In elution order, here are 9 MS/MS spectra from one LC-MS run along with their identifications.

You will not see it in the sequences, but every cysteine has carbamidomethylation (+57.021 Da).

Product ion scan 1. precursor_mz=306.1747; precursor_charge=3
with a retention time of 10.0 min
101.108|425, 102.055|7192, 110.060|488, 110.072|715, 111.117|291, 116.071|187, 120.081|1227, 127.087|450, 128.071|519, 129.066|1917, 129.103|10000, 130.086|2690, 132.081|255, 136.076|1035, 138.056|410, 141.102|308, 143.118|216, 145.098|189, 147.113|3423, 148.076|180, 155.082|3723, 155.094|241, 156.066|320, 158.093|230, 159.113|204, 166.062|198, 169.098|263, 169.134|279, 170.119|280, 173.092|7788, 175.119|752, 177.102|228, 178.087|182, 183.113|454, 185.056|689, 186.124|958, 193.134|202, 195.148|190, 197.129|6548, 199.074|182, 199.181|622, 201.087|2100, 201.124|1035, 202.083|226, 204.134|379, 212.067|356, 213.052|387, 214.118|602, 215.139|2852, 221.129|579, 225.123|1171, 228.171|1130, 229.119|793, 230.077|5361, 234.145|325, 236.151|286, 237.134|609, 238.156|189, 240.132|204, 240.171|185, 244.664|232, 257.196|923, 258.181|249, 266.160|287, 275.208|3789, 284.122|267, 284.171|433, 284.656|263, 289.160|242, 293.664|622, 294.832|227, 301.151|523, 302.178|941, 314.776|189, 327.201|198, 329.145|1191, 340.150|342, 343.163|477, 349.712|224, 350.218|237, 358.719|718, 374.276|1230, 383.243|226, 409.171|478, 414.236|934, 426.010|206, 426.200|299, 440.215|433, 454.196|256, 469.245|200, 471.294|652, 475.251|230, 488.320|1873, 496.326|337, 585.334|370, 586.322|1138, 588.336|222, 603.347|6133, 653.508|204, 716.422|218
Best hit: AEIDNVKK 0.99
Residues whose order the peaks leave open: A1-E2
Labelled peaks:
| m/z | ion |
|---|---|
| 101.11 | imm K |
| 102.06 | imm E |
| 129.10 | y(1)-H2O |
| 130.09 | y(1)-NH3 |
| 147.11 | y(1) |
| 173.09 | a(2) |
| 201.09 | b(2) |
| 236.15 | y(4)-NH3++ |
| 244.66 | y(4)++ |
| 257.20 | y(2)-H2O |
| 258.18 | y(2)-NH3 |
| 275.21 | y(2) |
| 293.66 | y(5)-NH3++ |
| 302.18 | y(5)++ |
| 329.15 | internal DNV |
| 343.16 | internal IDN |
| 349.71 | y(6)-H2O++ |
| 358.72 | y(6)++ |
| 374.28 | y(3) |
| 414.24 | y(7)-H2O++ |
| 471.29 | y(4)-NH3 |
| 488.32 | y(4) |
| 585.33 | y(5)-H2O |
| 586.32 | y(5)-NH3 |
| 603.35 | y(5) |

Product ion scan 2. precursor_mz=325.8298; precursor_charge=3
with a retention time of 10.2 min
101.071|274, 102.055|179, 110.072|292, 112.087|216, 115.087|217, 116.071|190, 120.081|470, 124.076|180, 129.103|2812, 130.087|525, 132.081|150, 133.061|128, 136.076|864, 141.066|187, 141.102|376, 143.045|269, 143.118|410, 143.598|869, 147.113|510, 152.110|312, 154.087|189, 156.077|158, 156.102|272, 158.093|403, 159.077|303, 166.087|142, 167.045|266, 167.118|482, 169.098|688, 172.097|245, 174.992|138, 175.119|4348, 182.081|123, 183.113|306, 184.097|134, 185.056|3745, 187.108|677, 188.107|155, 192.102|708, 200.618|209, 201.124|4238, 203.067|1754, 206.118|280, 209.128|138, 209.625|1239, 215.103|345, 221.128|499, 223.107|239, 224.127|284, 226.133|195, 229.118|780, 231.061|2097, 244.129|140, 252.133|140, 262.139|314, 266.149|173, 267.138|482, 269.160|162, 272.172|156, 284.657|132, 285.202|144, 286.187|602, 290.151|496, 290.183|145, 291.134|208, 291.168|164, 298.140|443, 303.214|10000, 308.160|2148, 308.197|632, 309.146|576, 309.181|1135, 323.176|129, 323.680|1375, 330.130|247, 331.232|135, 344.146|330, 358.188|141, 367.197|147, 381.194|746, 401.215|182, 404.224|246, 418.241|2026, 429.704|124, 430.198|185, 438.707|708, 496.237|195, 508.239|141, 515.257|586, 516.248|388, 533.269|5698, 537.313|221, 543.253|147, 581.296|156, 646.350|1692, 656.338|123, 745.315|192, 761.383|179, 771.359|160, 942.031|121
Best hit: VDDIDDKR 0.99
Residues whose order the peaks leave open: none
Labelled peaks:
| m/z | ion |
|---|---|
| 112.09 | imm R-NH3 |
| 143.60 | y(2)-NH3++ |
| 152.11 | y(2)++ |
| 158.09 | y(1)-NH3 |
| 175.12 | y(1) |
| 187.11 | a(2) |
| 200.62 | y(3)-H2O++ |
| 201.12 | internal DI-CO |
| 203.07 | internal DD-CO |
| 209.63 | y(3)++ |
| 215.10 | b(2) |
| 229.12 | internal DI |
| 231.06 | internal DD |
| 244.13 | internal DK |
| 267.14 | y(4)++ |
| 285.20 | y(2)-H2O |
| 286.19 | y(2)-NH3 |
| 303.21 | y(2) |
| 323.68 | y(5)++ |
| 330.13 | b(3) |
| 344.15 | internal DDI |
| 381.19 | y(6)++ |
| 401.22 | y(3)-NH3 |
| 418.24 | y(3) |
| 429.70 | y(7)-H2O++ |
| 430.20 | y(7)-NH3++ |
| 438.71 | y(7)++ |
| 515.26 | y(4)-H2O |
| 533.27 | y(4) |
| 646.35 | y(5) |
| 761.38 | y(6) |

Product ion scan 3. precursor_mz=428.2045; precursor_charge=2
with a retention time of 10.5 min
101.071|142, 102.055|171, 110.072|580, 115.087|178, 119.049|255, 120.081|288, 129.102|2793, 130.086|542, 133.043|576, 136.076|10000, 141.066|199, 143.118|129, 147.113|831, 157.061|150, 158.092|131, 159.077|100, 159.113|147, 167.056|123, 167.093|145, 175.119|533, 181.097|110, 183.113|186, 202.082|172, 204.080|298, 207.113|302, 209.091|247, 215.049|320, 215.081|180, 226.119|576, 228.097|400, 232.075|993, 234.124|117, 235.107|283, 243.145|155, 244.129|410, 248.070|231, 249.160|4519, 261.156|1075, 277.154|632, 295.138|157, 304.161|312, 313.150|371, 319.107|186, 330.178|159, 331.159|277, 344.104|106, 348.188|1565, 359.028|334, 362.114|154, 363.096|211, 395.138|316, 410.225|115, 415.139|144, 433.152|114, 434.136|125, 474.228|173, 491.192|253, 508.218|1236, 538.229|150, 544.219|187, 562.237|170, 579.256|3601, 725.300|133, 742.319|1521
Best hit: LYACSNK 0.99
Residues whose order the peaks leave open: none
Labelled peaks:
| m/z | ion |
|---|---|
| 129.10 | y(1)-H2O |
| 130.09 | y(1)-NH3 |
| 133.04 | imm C(cam) |
| 136.08 | imm Y |
| 147.11 | y(1) |
| 202.08 | internal SN |
| 204.08 | internal AC-CO |
| 207.11 | internal YA-CO |
| 232.08 | internal AC |
| 235.11 | internal YA |
| 243.15 | y(2)-H2O |
| 244.13 | y(2)-NH3 |
| 248.07 | internal CS |
| 249.16 | a(2) |
| 261.16 | y(2) |
| 277.15 | b(2) |
| 319.11 | internal ACS |
| 330.18 | b(3)-H2O |
| 331.16 | y(3)-NH3 |
| 344.10 | internal CSN-H2O |
| 348.19 | b(3) |
| 362.11 | internal CSN |
| 395.14 | internal YAC |
| 433.15 | internal ACSN |
| 491.19 | y(4)-NH3 |
| 508.22 | b(4) |
| 579.26 | y(5) |
| 742.32 | y(6) |

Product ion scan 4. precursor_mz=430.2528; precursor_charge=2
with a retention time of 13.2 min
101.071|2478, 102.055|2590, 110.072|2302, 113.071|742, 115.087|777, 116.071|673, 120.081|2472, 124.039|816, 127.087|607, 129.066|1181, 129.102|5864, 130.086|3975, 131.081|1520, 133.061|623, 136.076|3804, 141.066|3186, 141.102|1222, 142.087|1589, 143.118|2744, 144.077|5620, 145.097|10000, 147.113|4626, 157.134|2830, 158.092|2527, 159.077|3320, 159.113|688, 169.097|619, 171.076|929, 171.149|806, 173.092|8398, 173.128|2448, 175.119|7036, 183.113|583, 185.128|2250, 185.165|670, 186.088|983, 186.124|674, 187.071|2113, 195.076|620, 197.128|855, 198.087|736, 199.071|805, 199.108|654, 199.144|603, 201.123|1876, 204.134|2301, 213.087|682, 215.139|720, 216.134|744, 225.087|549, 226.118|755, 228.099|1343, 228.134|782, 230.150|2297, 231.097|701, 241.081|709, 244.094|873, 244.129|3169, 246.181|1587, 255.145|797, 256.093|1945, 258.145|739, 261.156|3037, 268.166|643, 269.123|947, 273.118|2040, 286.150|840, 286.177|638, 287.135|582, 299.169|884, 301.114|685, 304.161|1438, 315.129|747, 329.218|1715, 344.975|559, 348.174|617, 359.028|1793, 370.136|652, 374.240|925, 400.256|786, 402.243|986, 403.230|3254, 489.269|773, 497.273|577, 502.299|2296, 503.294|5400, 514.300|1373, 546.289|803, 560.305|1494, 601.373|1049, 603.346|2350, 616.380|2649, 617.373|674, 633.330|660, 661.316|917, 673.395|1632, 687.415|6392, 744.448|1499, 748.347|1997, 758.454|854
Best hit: TAAITVQR 0.99
Residues whose order the peaks leave open: V6-Q7
Labelled peaks:
| m/z | ion |
|---|---|
| 101.07 | imm Q |
| 145.10 | a(2) |
| 158.09 | y(1)-NH3 |
| 173.09 | b(2) |
| 175.12 | y(1) |
| 216.13 | a(3) |
| 226.12 | b(3)-H2O |
| 244.13 | b(3) |
| 268.17 | internal AIT-H2O |
| 286.15 | y(2)-NH3 |
| 286.18 | internal AIT |
| 402.24 | y(3) |
| 503.29 | y(4) |
| 616.38 | y(5) |
| 687.42 | y(6) |
| 758.45 | y(7) |

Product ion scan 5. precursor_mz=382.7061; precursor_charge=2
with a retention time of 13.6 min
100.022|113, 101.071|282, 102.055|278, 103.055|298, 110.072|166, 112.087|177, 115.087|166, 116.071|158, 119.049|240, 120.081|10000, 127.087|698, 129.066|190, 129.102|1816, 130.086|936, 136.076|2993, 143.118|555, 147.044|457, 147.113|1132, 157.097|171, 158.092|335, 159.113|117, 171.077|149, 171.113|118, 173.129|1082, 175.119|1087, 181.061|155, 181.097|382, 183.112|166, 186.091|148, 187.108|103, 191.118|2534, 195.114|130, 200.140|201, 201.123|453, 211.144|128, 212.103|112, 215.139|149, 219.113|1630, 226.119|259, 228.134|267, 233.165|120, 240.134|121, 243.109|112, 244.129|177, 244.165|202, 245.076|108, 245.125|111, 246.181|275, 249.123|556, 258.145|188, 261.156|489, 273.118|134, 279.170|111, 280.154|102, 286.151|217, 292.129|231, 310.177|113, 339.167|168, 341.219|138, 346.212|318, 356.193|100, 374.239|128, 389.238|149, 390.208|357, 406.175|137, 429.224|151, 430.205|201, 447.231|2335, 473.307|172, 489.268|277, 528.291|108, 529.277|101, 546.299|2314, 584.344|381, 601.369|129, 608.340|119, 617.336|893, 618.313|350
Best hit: FAVGSGAR 0.99
Residues whose order the peaks leave open: S5-A7
Labelled peaks:
| m/z | ion |
|---|---|
| 101.07 | internal GA-CO |
| 112.09 | imm R-NH3 |
| 120.08 | imm F |
| 129.07 | internal GA |
| 129.10 | internal VG-CO |
| 143.12 | internal AV-CO |
| 157.10 | internal VG |
| 158.09 | y(1)-NH3 |
| 171.11 | internal AV |
| 175.12 | y(1) |
| 191.12 | a(2) |
| 219.11 | b(2) |
| 226.12 | internal VGS-H2O |
| 228.13 | internal AVG |
| 244.13 | internal VGS |
| 273.12 | internal GSGA |
| 286.15 | y(3)-NH3 |
| 390.21 | y(4) |
| 429.22 | y(5)-H2O |
| 430.21 | y(5)-NH3 |
| 447.23 | y(5) |
| 528.29 | y(6)-H2O |
| 529.28 | y(6)-NH3 |
| 546.30 | y(6) |
| 617.34 | y(7) |

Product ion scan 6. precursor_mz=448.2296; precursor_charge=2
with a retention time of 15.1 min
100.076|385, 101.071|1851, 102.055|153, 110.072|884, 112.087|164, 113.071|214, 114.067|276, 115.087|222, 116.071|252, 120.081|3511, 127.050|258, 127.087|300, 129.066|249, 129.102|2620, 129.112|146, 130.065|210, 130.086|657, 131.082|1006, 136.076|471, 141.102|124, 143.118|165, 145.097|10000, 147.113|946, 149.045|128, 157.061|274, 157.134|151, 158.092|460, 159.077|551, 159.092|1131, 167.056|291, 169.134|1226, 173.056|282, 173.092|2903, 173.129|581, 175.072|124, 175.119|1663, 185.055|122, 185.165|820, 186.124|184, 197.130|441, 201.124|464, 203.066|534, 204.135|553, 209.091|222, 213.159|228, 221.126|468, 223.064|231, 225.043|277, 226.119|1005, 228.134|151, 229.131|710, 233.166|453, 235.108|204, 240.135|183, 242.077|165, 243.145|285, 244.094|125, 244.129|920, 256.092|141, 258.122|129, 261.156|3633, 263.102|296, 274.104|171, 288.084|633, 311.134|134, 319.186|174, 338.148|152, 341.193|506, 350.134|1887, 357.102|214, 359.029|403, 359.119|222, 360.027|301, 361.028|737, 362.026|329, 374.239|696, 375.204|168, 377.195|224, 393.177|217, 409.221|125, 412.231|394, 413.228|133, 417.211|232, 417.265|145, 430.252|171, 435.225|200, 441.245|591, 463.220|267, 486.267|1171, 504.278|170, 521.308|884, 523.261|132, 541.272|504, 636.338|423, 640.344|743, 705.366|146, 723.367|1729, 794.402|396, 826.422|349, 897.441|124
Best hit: TASDFINK 0.99
Residues whose order the peaks leave open: none
Labelled peaks:
| m/z | ion |
|---|---|
| 120.08 | imm F |
| 129.10 | y(1)-H2O |
| 130.09 | y(1)-NH3 |
| 131.08 | internal AS-CO |
| 145.10 | a(2) |
| 147.11 | y(1) |
| 159.08 | internal AS |
| 173.09 | b(2) |
| 175.07 | internal SD-CO |
| 185.06 | internal SD-H2O |
| 203.07 | internal SD |
| 228.13 | internal IN |
| 235.11 | internal DF-CO |
| 243.15 | y(2)-H2O |
| 244.13 | y(2)-NH3 |
| 256.09 | internal ASD-H2O |
| 261.16 | y(2) |
| 263.10 | internal DF |
| 274.10 | internal ASD |
| 350.13 | internal SDF |
| 374.24 | y(3) |
| 375.20 | internal FIN |
| 463.22 | internal SDFI |
| 504.28 | y(4)-NH3 |
| 521.31 | y(4) |
| 636.34 | y(5) |
| 723.37 | y(6) |
| 794.40 | y(7) |

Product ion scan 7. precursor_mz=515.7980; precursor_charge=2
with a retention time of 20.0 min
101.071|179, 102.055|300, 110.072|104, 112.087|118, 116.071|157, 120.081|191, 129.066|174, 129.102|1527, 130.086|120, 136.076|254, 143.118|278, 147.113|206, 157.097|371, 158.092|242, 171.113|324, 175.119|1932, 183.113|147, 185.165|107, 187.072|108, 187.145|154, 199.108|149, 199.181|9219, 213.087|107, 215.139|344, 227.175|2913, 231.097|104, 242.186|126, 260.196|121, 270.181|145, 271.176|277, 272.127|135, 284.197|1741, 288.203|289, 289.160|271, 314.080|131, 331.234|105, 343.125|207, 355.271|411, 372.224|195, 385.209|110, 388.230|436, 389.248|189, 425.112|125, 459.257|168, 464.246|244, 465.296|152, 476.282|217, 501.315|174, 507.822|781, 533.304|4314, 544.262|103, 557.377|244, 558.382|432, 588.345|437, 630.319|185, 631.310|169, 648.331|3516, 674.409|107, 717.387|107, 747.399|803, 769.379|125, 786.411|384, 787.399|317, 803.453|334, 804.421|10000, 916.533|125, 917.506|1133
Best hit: LLGVDGSTLR 0.99
Residues whose order the peaks leave open: none
Labelled peaks:
| m/z | ion |
|---|---|
| 112.09 | imm R-NH3 |
| 129.10 | internal GV-CO |
| 143.12 | internal LG-CO |
| 157.10 | internal GV |
| 158.09 | y(1)-NH3 |
| 171.11 | internal LG |
| 175.12 | y(1) |
| 187.15 | internal TL-CO |
| 199.18 | a(2) |
| 215.14 | internal TL |
| 227.18 | b(2) |
| 270.18 | internal LGV |
| 271.18 | y(2)-NH3 |
| 284.20 | b(3) |
| 288.20 | y(2) |
| 372.22 | y(3)-NH3 |
| 385.21 | internal LGVD |
| 389.25 | y(3) |
| 459.26 | y(9)++ |
| 476.28 | y(4) |
| 533.30 | y(5) |
| 630.32 | y(6)-H2O |
| 631.31 | y(6)-NH3 |
| 648.33 | y(6) |
| 747.40 | y(7) |
| 786.41 | y(8)-H2O |
| 787.40 | y(8)-NH3 |
| 804.42 | y(8) |
| 917.51 | y(9) |

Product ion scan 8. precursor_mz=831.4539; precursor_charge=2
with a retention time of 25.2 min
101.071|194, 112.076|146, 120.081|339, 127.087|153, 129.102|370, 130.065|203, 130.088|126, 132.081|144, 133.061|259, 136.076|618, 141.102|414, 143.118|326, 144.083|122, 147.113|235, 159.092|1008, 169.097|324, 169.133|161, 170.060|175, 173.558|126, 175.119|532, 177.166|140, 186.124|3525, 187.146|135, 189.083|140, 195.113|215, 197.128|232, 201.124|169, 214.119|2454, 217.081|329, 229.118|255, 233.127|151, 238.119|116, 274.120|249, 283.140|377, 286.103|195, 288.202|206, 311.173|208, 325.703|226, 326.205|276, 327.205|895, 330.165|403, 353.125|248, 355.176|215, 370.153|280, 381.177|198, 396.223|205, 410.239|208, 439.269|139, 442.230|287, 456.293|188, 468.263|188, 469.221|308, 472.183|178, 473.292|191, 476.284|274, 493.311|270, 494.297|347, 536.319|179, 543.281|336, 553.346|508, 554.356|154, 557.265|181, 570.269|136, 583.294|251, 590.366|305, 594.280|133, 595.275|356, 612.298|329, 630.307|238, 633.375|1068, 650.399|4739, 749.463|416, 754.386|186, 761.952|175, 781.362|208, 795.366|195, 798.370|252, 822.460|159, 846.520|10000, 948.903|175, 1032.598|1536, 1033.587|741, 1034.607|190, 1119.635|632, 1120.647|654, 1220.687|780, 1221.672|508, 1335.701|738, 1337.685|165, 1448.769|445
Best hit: NVLDTSWPVPPPALR 0.99
Residues whose order the peaks leave open: N1-V2, P12-A13
Labelled peaks:
| m/z | ion |
|---|---|
| 141.10 | internal PA-CO |
| 159.09 | imm W |
| 169.10 | internal PA |
| 169.13 | internal PV-CO |
| 175.12 | y(1) |
| 186.12 | a(2) |
| 195.11 | internal PP |
| 197.13 | internal PV |
| 201.12 | internal LD-CO |
| 214.12 | b(2) |
| 217.08 | internal DT |
| 229.12 | internal LD |
| 274.12 | internal SW |
| 288.20 | y(2) |
| 327.21 | b(3) |
| 330.17 | internal LDT |
| 439.27 | y(4)-NH3 |
| 442.23 | b(4) |
| 456.29 | y(4) |
| 476.28 | internal PPPAL |
| 536.32 | y(5)-NH3 |
| 543.28 | b(5) |
| 553.35 | y(5) |
| 612.30 | b(6)-H2O |
| 630.31 | b(6) |
| 633.38 | y(6)-NH3 |
| 650.40 | y(6) |
| 749.46 | y(7) |
| 798.37 | b(7)-H2O |
| 822.46 | precursor-H2O++ |
| 846.52 | y(8) |
| 1032.60 | y(9) |
| 1119.64 | y(10) |
| 1120.65 | y(10) isotope |
| 1220.69 | y(11) |
| 1335.70 | y(12) |
| 1448.77 | y(13) |

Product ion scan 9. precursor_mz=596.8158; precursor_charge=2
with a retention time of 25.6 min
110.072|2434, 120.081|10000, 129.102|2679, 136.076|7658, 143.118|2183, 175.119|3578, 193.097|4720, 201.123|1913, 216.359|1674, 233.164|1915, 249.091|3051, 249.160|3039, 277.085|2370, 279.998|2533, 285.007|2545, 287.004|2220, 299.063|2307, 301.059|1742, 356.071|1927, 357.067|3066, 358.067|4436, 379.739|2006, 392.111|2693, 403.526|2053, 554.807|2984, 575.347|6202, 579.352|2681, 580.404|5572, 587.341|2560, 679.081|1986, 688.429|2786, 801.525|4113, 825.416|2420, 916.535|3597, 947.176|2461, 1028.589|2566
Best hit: M[+15.9949]EDILSVLTR 0.99
Residues whose order the peaks leave open: M1-E2, S6-T9
Labelled peaks:
| m/z | ion |
|---|---|
| 175.12 | y(1) |
| 249.09 | a(2) |
| 277.09 | b(2) |
| 392.11 | b(3) |
| 575.35 | y(5) |
| 688.43 | y(6) |
| 801.53 | y(7) |
| 916.54 | y(8) |

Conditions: In terms of species, the sample is from Pteropus alecto. The study asks whether bat cells use antiviral RNA interference and how Dicer and pattern-recognition receptors such as RIG-I engage viral double-stranded RNA. Bat kidney cells (PaKi) were infected with Sindbis virus, and dsRNA-bound proteins were pulled down with the J2 anti-dsRNA antibody or control IgG, in triplicate, for proteomic comparison. PaKi cells infected with SINV-GFP (MOI 0.5, 24 h); lysates immunoprecipitated with J2 anti-dsRNA or IgG on Protein A/G beads, eluted in SDS buffer; nanoLC-MS/MS on Easy-nLC 1000 with Q Exactive; label-free intensity quantification. Sample conditions: strain: PaKi (bat kidney cell line); material: cell lysate immunoprecipitate; treatment: Sindbis virus (SINV-GFP) infection; dose: MOI 0.5; time: 24 h post infection; extract: J2 anti-dsRNA antibody pull-down. The proteins had been digested by trypsin. Note that the data were acquired on Q Exactive HF with HCD fragmentation.